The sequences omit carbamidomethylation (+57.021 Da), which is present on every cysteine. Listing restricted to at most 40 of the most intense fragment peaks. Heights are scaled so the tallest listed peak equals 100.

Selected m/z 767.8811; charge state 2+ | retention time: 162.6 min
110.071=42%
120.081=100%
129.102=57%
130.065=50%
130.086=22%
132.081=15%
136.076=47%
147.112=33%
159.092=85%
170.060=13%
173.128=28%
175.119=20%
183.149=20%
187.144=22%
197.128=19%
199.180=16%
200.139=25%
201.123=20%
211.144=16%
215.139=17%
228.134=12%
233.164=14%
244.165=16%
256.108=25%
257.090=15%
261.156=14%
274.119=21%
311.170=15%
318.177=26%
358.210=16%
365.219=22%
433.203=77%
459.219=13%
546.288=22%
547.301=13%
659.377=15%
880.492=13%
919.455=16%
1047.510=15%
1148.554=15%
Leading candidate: WSLTGAMELLN[Deamidated]GNK (98%)
Mods: deamidation on N11
Calculated mass: 1533.7497 Da
Precursor mass error: -1.4 ppm
Explained intensity: 42%
Cleavages seen: 10 of 13
Measured neutral mass: 1533.748 Da
Order not fixed by the main ion series: W1-S2, G5-A6, M7-E8
Identified fragments: y1-H2O = 129.102, y1-NH3 = 130.086, y1 = 147.112, immonium W = 159.092, b2-H2O = 256.108, y2 = 261.156, b2 = 274.119, y3 = 318.177, y4 = 433.203, y5 = 546.288, y6 = 659.377, y8 = 919.455, y10 = 1047.510, y11 = 1148.554

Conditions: Biological source: Schistosoma mansoni. Sample details: material: male head; time: adult, 45 days after mouse infection; sex: male. Peptides were produced with trypsin as the protease.